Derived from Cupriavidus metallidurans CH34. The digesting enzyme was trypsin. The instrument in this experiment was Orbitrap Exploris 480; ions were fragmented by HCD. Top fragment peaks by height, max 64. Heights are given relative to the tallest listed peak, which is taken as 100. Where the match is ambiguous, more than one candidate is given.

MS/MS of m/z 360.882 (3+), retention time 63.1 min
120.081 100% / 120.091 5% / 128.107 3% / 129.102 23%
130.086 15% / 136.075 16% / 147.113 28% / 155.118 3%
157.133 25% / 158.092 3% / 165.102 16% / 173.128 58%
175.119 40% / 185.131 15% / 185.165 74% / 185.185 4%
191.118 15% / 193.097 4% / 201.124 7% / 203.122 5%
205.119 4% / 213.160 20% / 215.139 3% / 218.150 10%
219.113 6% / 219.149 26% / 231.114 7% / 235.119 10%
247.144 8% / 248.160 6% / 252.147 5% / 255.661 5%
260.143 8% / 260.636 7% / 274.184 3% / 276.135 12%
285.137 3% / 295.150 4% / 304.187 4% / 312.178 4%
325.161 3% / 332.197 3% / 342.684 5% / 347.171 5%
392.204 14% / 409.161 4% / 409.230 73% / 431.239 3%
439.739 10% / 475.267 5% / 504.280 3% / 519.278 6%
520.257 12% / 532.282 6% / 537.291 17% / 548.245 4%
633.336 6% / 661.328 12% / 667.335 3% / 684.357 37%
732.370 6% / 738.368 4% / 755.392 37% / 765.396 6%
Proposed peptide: LVLAFQPHR
Match confidence: 0.99
Formula: C51H81N15O11; Monoisotopic mass: 1079.6240 Da; Bond coverage: 7 of 8; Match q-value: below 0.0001; Source protein: UDP-N-acetylmuramate--L-alanine ligase (murC, Q1LIM7); Position in protein: 362-370; Stretches of unproven order: L1-V2
Peak assignments: F immonium (120.081), y1-NH3 (158.092), y1 (175.119), a2 (185.165), AF-CO internal (191.118), y3 2+ (205.119), b2 (213.160), AF internal (219.113), PH internal (235.119), y4-NH3 2+ (260.636), FQ internal (276.135), y2-NH3 (295.150), y2 (312.178), LAF internal (332.197), y5 2+ (342.684), AFQ internal (347.171), y3-NH3 (392.204), y3 (409.230), y4-H2O (519.278), y4-NH3 (520.257), y4 (537.291), y5-NH3 (667.335), y5 (684.357), y6-NH3 (738.368), y6 (755.392)